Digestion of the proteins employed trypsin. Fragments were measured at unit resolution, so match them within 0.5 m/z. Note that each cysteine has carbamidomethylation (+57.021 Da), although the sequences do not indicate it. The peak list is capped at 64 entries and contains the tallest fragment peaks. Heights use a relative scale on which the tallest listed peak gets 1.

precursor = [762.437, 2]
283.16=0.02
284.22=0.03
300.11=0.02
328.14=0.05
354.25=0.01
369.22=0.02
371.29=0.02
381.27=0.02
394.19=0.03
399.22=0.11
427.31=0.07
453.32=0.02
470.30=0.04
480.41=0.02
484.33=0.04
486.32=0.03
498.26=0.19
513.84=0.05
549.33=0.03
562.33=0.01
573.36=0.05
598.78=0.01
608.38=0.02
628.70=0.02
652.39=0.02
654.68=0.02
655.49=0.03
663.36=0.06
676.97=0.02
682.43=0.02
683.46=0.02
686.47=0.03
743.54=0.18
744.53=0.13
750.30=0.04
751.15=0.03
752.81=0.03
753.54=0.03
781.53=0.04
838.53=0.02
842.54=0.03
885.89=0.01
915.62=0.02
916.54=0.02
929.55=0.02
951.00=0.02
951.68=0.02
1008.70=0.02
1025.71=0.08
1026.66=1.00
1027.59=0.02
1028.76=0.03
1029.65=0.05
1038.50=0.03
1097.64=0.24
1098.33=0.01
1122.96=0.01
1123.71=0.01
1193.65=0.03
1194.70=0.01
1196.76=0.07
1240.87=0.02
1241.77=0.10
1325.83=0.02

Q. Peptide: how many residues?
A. 15 amino acid residues.

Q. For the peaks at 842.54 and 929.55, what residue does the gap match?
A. The peaks are 87.01 apart, matching serine (S) with residue mass 87.03.

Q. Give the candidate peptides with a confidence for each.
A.
1. VVEVAPSVGLSSTLR[Label:13C(6)15N(4)]: near certain, 98%

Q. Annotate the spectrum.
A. 399.22 [y3+] | 486.32 [y4+] | 573.36 [y5+] | 686.47 [y6+] | 743.54 [y7+] | 842.54 [y8+] | 929.55 [y9+] | 1026.66 [y10+] | 513.84 [y10++] | 1097.64 [y11+] | 549.33 [y11++] | 1196.76 [y12+] | 1325.83 [y13+] | 663.36 [y13++] | 328.14 [b3+] | 427.31 [b4+] | 498.26 [b5+] | 682.43 [b7+] | 781.53 [b8+] | 838.53 [b9+] | 951.68 [b10+] | 1038.50 [b11+] | 381.27 [y3-H2O+] | 1008.70 [y10-H2O+] | 470.30 [a5+] | 1027.59 [y10+ isotope]